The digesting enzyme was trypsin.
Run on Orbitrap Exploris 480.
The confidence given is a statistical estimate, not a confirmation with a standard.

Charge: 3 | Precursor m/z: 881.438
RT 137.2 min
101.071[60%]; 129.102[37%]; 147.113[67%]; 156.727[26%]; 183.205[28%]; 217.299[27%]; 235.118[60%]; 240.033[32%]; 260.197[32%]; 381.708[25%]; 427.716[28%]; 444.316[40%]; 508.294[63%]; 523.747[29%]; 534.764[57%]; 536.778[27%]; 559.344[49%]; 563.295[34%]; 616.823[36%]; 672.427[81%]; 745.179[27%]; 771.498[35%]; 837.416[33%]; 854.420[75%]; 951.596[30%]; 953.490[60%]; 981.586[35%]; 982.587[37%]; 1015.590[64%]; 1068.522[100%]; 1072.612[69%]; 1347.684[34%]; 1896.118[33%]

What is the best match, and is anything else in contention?
PHLQSYQVDLNDC(cam)GPM(ox)VLDALLK
How sure: fairly high, 95%
Could also be: PHLQSYQVDLNDC(cam)GP(ox)MVLDALLK [very low, 5%]
These differ only in where the modification sits.

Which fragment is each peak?
* 1068.522 = b9
* 672.427 = y6
* 854.420 = b7
* 1072.612 = y10
* 147.113 = y1
* 1015.590 = y9
* 508.294 = y9^2+
* 235.118 = b2
* 101.071 = Q immonium
* 953.490 = b8
* 534.764 = b9^2+
* 559.344 = y5
* 444.316 = y4
* 129.102 = y1-H2O
* 616.823 = y11^2+
* 771.498 = y7
* 563.295 = b5
* 1347.684 = y12
* 260.197 = y2
* 951.596 = y9-CH4SO
* 427.716 = b7^2+

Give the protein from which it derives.
Succinate dehydrogenase [ubiquinone] iron-sulfur subunit, mitochondrial (SDH2, P21801), residues 50 to 72.

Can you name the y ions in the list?
y1, y2, y4, y5, y6, y7, y9, y10, y11 and y12.